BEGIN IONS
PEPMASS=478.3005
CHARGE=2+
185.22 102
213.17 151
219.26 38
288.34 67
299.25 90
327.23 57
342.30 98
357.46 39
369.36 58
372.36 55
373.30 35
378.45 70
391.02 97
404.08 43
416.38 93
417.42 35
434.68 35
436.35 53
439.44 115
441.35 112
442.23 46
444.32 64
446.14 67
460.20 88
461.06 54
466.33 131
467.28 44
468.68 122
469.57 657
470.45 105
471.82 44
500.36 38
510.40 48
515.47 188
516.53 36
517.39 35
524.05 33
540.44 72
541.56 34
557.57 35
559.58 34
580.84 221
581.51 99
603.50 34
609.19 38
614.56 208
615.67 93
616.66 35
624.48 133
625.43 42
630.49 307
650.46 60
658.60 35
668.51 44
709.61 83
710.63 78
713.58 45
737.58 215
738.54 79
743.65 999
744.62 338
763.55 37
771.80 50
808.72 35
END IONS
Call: IVEVVQLR
Reliability: confident
Formula: C43H78N12O12 | Theoretical neutral mass: 954.5862 Da | Mass error: +0.2 ppm | Matched intensity: 52% | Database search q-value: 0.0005 | Order taken from the database: I1-V2, L7-R8
Fragment ions: 185.22 -> a2 | 213.17 -> b2 | 288.34 -> y2 | 342.30 -> b3 | 372.36 -> y6²⁺ | 416.38 -> y3 | 417.42 -> y3 iso1 | 441.35 -> b4 | 442.23 -> b4 iso1 | 469.57 -> prec-H2O²⁺ | 515.47 -> y4 | 516.53 -> y4 iso1 | 540.44 -> b5 | 541.56 -> b5 iso1 | 614.56 -> y5 | 615.67 -> y5 iso1 | 650.46 -> b6-H2O | 668.51 -> b6 | 743.65 -> y6 | 744.62 -> y6 iso1 | 763.55 -> b7-H2O

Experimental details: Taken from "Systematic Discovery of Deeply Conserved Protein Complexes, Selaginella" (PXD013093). The biological material was derived from Selaginella moellendorffii. Sample details: run type: fraction series; material: green tissue; extract: native protein extract, size exclusion chromatography; fraction: SEC fraction 23. The protease here was trypsin. MS instrument: Orbitrap Fusion Lumos. Fragment tolerance: 0.5 m/z.